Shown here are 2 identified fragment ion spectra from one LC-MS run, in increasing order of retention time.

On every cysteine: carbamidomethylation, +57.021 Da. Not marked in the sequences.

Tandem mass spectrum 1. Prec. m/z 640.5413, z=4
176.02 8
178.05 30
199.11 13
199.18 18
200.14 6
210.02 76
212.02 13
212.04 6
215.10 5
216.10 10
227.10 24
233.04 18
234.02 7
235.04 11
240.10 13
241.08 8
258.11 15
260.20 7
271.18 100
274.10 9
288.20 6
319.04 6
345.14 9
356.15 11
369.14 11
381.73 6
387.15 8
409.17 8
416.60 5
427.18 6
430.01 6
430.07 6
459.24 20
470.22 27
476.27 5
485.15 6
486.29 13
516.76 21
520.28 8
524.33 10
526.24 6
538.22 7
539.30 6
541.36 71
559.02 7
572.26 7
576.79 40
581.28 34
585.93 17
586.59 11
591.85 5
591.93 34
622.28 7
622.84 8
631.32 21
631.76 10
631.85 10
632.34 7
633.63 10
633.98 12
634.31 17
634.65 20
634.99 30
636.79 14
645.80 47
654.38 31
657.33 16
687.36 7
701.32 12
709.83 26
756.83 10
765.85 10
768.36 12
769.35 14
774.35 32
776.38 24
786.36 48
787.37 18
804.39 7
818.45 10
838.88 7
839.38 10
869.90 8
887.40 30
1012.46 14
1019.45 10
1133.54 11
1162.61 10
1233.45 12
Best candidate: AKEQEAEPEEQEEDSSSDPRLR
Assignment confidence: confident
Alternative assignments: none in contention
Fragment assignments: 199.11 internal EP-CO, 200.14 b2, 227.10 internal EP, 240.10 internal EQ-H2O, 258.11 internal EQ, 271.18 y4++, 288.20 y2, 356.15 internal EPE, 369.14 internal EQE-H2O, 387.15 internal EQE, 427.18 internal EAEP, 459.24 y8++, 516.76 y9++, 524.33 y4-NH3, 541.36 y4, 572.26 y10-H2O++, 581.28 y10++, 591.93 y15+++, 636.79 y11-H2O++, 645.80 y11++, 657.33 b6, 701.32 y12-NH3++, 709.83 y12++, 768.36 b7-H2O, 769.35 b7-NH3, 774.35 y13++, 786.36 b7, 838.88 y14++, 839.38 y14++ iso1, 887.40 y15++, 1012.46 b9

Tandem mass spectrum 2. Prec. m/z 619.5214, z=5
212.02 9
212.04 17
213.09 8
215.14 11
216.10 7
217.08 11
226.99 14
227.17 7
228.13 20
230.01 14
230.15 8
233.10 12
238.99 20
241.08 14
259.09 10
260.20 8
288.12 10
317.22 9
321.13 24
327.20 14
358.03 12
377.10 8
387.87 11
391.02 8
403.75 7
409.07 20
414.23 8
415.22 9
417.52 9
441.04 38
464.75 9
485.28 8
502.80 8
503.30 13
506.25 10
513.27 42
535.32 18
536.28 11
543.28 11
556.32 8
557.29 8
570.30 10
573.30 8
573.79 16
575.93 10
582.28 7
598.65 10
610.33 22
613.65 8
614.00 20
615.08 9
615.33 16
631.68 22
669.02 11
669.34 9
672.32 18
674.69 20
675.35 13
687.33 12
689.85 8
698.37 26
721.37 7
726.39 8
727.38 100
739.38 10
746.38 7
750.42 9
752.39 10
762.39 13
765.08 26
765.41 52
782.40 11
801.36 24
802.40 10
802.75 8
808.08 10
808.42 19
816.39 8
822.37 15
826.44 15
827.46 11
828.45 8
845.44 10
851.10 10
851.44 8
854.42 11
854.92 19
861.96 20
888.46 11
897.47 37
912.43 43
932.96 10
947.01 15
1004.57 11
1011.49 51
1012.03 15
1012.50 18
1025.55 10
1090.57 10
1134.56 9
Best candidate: LAETQEEISAEVAAKAERVHELNEEIGK
Assignment confidence: confident
Alternative assignments: none in contention
Fragment assignments: 288.12 internal SAE, 317.22 y3, 415.22 b4, 485.28 internal KAER, 543.28 b5, 557.29 y5-H2O, 598.65 y16+++, 631.68 y17+++, 672.32 b6, 674.69 y18+++, 698.37 y19+++, 727.38 y20+++, 762.39 y13++, 765.08 y21+++, 765.41 y21+++ iso1, 801.36 b7, 802.40 b22+++, 808.08 y22+++, 808.42 y22+++ iso1, 826.44 y14++, 851.10 y23+++, 861.96 y15++, 897.47 y16++, 947.01 y17++, 1090.57 y20++

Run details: Species in the dataset: Homo sapiens and Mus musculus. Peptides were produced with trypsin as the protease. Mass spectrometer: Q Exactive.